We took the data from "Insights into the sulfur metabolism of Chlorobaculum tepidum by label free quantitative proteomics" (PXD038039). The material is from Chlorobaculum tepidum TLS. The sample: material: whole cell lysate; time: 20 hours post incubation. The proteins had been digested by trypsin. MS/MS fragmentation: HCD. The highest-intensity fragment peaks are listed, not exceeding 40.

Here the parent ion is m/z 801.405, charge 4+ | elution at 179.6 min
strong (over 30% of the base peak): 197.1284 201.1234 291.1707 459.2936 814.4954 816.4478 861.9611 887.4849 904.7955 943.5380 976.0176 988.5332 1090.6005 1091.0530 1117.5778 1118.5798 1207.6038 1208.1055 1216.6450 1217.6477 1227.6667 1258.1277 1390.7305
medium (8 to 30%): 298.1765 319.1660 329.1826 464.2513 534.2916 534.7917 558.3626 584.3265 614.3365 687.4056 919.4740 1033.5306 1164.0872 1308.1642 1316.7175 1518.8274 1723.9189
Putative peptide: SIAGYPVTSFNDLDGFKYHFEGGWLLIR
Match confidence: almost certain
Modified residues: none
Theoretical neutral mass: 3201.5924 Da
Intensity explained: 60%
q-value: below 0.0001
Source protein: Phosphoglucomutase/phosphomannomutase family protein (CT0279, Q8KFP3)
Protein positions: 402-429
Protein's organism: Chlorobaculum tepidum
Observed mass: 3201.591 Da
Residues the ladder does not order: S1-I2, A3-G4, Y5-V7, F10-N11, G15-F16, G22-R28
Fragment assignments: [(197.1284, "internal PV"), (201.1234, "b2"), (298.1765, "internal PVT"), (329.1826, "b4"), (464.2513, "y11^3"), (614.3365, "y10^2"), (814.4954, "y7"), (861.9611, "y14^2"), (919.4740, "y15^2"), (943.5380, "y8"), (976.0176, "y16^2"), (1033.5306, "y17^2"), (1090.6005, "y9"), (1164.0872, "y19^2"), (1207.6038, "y20^2"), (1208.1055, "y20^2 13C"), (1227.6667, "y10"), (1258.1277, "y21^2"), (1390.7305, "y11"), (1518.8274, "y12")]
Probably co-isolated: QKKEELESIVVETAEEVAQLK (3+), giving y4 459.2936, y5 558.3626, y6 687.4056, y7 816.4478, y8 887.4849, y9 988.5332, y10 1117.5778, y11 1216.6450